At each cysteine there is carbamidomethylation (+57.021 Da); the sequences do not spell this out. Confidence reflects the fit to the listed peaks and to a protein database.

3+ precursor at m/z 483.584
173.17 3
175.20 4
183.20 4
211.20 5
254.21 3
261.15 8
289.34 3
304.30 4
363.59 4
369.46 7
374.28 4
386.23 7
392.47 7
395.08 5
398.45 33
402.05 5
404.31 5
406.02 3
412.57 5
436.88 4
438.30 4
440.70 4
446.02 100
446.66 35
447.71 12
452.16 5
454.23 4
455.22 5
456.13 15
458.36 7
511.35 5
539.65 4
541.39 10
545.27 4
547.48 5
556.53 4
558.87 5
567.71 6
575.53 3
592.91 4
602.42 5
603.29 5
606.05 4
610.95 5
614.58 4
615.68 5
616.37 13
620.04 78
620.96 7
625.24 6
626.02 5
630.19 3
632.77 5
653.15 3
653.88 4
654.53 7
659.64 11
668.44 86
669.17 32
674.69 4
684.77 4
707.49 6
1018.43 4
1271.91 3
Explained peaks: y1 (175.20) | y4 (547.48) | y6²⁺ (398.45) | y7²⁺ (456.13) | y10²⁺ (620.04) | y11²⁺ (668.44) | y11³⁺ (446.02) | b2 (211.20) | b6 (654.53) | b5-H2O²⁺ (261.15) | a2 (183.20) | y11-H2O²⁺ or y11-NH3²⁺ (659.64)
Top hit: IPSLQDTFDKER
How sure: 99%
Not ruled out: -
Modified residues: none | Intensity explained: 53% | Bonds covered: 6 of 11 | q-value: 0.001 | Measured neutral mass: 1447.730 Da | Order not fixed by the main ion series: S3-Q5, T7-F8, D9-E11

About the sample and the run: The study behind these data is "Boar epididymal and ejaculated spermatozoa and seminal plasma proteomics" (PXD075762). The sample is from Sus scrofa domesticus. The sample: strain: Pietrain; material: epididymal spermatozoa; health: mature fertile; fraction: gel band 18; extract: SDS extraction, SDS-PAGE in-gel tryptic digest. Peptides were produced with trypsin as the protease. Instrument: LTQ Orbitrap Velos (fragmentation by CID). Fragment m/z values are accurate only to about 0.5.